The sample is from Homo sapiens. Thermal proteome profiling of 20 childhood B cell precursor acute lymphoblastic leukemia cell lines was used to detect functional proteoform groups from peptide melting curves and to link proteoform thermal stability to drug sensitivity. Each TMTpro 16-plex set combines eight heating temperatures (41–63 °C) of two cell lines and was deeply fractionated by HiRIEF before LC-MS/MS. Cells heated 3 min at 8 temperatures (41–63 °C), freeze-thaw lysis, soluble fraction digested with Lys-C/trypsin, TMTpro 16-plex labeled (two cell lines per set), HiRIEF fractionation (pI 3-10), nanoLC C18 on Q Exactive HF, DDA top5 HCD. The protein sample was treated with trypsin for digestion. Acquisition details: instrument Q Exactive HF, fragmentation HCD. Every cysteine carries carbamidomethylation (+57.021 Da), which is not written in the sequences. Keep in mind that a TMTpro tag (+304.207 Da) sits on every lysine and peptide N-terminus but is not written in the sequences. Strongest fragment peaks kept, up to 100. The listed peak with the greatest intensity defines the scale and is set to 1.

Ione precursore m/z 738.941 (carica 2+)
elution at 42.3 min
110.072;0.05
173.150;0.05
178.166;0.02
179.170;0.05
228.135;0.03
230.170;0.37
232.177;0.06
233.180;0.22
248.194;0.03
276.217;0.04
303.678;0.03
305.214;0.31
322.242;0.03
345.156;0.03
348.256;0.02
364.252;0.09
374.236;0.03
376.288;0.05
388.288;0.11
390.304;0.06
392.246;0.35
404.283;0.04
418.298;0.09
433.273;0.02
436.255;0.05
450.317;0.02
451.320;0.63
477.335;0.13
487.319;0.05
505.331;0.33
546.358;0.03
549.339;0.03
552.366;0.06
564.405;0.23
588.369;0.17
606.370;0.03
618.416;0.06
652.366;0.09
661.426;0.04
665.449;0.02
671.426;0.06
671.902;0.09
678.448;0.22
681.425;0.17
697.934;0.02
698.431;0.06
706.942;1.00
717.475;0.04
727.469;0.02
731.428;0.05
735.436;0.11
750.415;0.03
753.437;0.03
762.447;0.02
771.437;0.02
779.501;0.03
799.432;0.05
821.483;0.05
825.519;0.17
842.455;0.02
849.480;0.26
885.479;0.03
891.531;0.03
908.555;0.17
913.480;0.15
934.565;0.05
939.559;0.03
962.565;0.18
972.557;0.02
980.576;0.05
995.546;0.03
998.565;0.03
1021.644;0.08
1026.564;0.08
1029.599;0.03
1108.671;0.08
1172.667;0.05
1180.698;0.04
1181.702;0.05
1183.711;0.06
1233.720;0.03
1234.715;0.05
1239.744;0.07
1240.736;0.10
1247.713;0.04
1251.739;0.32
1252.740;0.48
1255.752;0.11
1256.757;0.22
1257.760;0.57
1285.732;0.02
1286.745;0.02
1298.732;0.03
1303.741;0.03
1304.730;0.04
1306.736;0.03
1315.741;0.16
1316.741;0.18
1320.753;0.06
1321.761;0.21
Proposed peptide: SIM[Oxidation]FNLK (about even, 50%); or SLM[Oxidation]FNLK (about even, 50%)
Leucine and isoleucine cannot be told apart here.
Precursor neutral mass: 1475.867 Da
Peaks accounted for, taking the likeliest candidate: 305.214 [whole tag], 364.252 [a1], 392.246 [b1], 451.320 [y1], 477.335 [a2], 487.319 [b2-H2O], 505.331 [b2], 564.405 [y2], 588.369 [b3-CH4SO], 652.366 [b3], 661.426 [y3-NH3], 678.448 [y3], 706.942 [prec-CH4SO^2], 735.436 [b4-CH4SO], 771.437 [a4], 799.432 [b4], 825.519 [y4], 849.480 [b5-CH4SO], 885.479 [a5], 908.555 [y5-CH4SO], 913.480 [b5], 962.565 [b6-CH4SO], 972.557 [y5], 998.565 [a6], 1021.644 [y6-CH4SO], 1026.564 [b6]